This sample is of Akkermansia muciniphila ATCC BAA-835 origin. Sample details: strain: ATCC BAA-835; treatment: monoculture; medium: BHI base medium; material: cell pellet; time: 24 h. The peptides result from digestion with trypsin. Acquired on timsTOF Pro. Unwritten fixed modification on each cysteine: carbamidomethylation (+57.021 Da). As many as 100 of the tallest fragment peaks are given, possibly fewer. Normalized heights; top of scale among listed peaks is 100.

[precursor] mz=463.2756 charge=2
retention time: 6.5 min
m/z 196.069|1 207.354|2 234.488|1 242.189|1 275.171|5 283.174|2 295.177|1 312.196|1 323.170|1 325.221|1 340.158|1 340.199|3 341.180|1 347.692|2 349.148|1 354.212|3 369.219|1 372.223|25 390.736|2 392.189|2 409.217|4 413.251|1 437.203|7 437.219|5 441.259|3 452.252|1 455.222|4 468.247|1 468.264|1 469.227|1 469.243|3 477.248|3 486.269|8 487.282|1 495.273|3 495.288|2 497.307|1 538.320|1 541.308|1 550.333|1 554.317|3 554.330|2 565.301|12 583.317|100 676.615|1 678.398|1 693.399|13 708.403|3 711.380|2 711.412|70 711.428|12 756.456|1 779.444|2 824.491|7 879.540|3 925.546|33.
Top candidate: TIKPNPGAK
Conf.: near certain, 99%
Close rivals: none found
Modified residues: none | Molecular formula: C41H72N12O12 | Monoisotopic mass: 924.5393 Da | Precursor error: -2.8 ppm | Explained intensity: 71% | Backbone bonds with an ion: 8 of 8 | Protein match: Large ribosomal subunit protein uL15 (rplO, B2UQM8) | Location: 6-14 | Taxon: Akkermansia muciniphila | Cleavage: one end was not made by the enzyme
Fragment assignments: {"y3": 275.171, "b3-H2O": 325.221, "internal NPGA": 340.158, "internal KPN": 340.199, "y7-NH3++": 347.692, "y4-H2O": 354.212, "y4": 372.223, "y5-NH3": 469.243, "y5": 486.269, "b5": 554.330, "y6": 583.317, "b7": 708.403, "y7": 711.412, "b8": 779.444, "y8": 824.491, "precursor": 925.546}